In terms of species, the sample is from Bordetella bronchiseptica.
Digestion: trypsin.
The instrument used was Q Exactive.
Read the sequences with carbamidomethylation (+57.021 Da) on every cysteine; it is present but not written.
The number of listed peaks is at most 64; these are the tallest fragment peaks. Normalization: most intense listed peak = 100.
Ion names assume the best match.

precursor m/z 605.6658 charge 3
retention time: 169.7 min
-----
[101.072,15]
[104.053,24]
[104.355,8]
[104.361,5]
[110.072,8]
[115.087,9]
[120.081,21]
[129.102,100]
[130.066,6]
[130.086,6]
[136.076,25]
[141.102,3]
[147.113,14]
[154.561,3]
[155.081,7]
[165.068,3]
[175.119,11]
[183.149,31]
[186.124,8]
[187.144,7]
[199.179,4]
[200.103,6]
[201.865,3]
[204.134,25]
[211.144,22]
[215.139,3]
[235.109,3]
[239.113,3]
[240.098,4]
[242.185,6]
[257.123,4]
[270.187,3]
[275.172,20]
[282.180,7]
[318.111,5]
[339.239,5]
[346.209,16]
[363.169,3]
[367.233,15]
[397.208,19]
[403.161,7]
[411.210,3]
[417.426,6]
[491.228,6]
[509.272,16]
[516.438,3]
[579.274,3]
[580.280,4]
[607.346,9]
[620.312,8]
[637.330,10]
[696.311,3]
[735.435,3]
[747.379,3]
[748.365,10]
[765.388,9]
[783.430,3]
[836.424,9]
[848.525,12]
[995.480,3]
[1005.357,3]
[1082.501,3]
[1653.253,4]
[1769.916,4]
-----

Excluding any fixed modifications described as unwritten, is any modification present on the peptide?
None to report.

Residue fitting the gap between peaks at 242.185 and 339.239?
Measured gap 97.054 versus residue mass 97.053: a match to proline (P).

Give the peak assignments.
101.072 = immonium Q; 104.053 = immonium M; 129.102 = y1-H2O; 130.086 = y1-NH3; 136.076 = immonium Y; 147.113 = y1; 186.124 = y2-H2O; 200.103 = int AAG; 204.134 = y2; 242.185 = b2; 275.172 = y3; 282.180 = int PLA; 318.111 = int ADM; 339.239 = b3; 346.209 = y4; 363.169 = int QYA; 397.208 = int PLAD; 491.228 = int AQQY; 509.272 = y5; 607.346 = int PLPLAD; 637.330 = y6; 748.365 = y7-NH3; 765.388 = y7; 836.424 = y8; 848.525 = b8; 1082.501 = y10

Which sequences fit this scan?
IKPLPLADMAQQYAAGK
Match confidence: 99%

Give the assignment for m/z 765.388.
Peak at m/z 765.388, assigned y7: the last 7 residues (QQYAAGK), charge 1+.